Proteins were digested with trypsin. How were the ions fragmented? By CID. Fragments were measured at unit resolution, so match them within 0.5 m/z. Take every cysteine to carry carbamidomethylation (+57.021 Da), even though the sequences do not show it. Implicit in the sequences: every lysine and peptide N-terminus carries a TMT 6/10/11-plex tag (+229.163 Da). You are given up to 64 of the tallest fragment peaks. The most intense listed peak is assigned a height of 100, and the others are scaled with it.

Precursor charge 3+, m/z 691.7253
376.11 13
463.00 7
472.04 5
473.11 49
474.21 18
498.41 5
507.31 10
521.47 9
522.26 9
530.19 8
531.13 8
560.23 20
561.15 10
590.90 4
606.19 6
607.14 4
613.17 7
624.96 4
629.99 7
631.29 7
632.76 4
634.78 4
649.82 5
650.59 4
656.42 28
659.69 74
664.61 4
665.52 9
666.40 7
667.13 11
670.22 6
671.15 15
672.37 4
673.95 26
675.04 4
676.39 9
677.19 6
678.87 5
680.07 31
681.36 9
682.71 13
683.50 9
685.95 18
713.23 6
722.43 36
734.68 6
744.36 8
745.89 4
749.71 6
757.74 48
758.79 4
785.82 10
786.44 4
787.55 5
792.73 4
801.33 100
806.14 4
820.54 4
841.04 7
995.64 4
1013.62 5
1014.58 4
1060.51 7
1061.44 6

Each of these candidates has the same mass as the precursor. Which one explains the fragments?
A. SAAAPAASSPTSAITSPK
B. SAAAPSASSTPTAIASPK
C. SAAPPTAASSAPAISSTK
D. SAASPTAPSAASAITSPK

Answer: B

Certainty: firm, 99%
Assignments: {"y1": 376.11, "y2": 473.11, "y3": 560.23, "y4": 631.29, "y5": 744.36, "y8": 1013.62, "y8²⁺": 507.31, "y12²⁺": 680.07, "b4": 530.19, "b10": 1060.51, "b13²⁺": 665.52, "b15²⁺": 757.74, "b16²⁺": 801.33, "b13-H2O²⁺": 656.42, "precursor-H2O³⁺": 685.95, "y2 M+1": 474.21, "y3 M+1": 561.15, "b10 M+1": 1061.44}